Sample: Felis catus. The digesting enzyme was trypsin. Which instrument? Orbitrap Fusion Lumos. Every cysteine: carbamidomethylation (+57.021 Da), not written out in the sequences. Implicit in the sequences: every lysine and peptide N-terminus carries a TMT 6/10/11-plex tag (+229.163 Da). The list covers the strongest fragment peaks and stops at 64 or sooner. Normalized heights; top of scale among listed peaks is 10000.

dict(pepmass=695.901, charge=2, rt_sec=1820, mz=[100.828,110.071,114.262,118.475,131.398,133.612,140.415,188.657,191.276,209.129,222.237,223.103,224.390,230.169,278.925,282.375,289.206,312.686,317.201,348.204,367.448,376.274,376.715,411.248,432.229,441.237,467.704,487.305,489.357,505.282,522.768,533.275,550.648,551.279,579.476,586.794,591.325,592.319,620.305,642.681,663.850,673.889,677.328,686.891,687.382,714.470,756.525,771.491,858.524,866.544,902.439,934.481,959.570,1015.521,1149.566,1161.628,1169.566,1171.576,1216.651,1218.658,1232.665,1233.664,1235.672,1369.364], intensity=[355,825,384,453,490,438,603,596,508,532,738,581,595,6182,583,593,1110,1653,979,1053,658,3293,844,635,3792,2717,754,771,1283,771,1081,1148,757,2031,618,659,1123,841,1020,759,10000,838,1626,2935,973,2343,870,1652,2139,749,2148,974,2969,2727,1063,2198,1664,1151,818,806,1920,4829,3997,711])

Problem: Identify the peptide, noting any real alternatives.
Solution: SDTSGPQIK
Conf.: 0.99
Lower-ranked matches: none found

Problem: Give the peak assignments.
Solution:
y1+ 376.274
y2+ 489.357
y4+ 714.470
y5+ 771.491
y6+ 858.524
y7+ 959.570
b1+ 317.201
b2+ 432.229
b3+ 533.275
b4+ 620.305
b5+ 677.328
b7+ 902.439
b8+ 1015.521
a1+ 289.206
a3+ 505.282
p-H2O++ 686.891
p-NH3++ 687.382
tag ion 230.169

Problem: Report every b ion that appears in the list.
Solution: b1, b2, b3, b4, b5, b7 and b8.

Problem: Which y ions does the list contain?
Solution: y1, y2, y4, y5, y6 and y7.

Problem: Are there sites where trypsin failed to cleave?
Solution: No site was missed.

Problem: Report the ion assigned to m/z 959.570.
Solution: m/z 959.570 is identified as y7+, representing the last 7 residues (TSGPQIK), charge 1+.